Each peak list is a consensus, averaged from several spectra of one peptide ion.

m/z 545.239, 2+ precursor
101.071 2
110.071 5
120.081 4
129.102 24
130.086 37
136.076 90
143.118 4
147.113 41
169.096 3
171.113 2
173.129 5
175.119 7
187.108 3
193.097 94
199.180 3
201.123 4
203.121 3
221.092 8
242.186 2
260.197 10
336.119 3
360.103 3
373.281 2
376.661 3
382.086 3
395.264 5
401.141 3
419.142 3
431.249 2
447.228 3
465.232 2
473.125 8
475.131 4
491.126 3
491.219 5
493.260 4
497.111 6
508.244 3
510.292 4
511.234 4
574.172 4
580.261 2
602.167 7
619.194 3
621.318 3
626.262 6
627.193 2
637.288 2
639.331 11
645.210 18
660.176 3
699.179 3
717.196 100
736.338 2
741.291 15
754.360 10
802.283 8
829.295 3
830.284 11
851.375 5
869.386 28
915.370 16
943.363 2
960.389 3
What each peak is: 147.113 y1; 260.197 y2; 373.281 y3; 510.292 y4; 639.331 y5; 754.360 y6; 869.386 y7; 221.092 b2; 336.119 b3; 717.196 b6; 830.284 b7; 943.363 b8; 129.102 y1-H2O; 130.086 y1-NH3; 242.186 y2-H2O; 493.260 y4-NH3; 621.318 y5-H2O; 851.375 y7-H2O; 193.097 a2; 802.283 a7; 915.370 a8; 360.103 int(DDE); 382.086 int(DED[+21.9819]); 497.111 int(DDED[+21.9819]); 136.076 immonium Y
Top candidate: GYDDEDILK + a sodium ion in place of a proton (+21.982 Da) (site open) [99%]
Protein: Outer membrane porin C (ompC, P06996)

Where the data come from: This sample is of Escherichia coli origin. MS2 fragmentation method: HCD.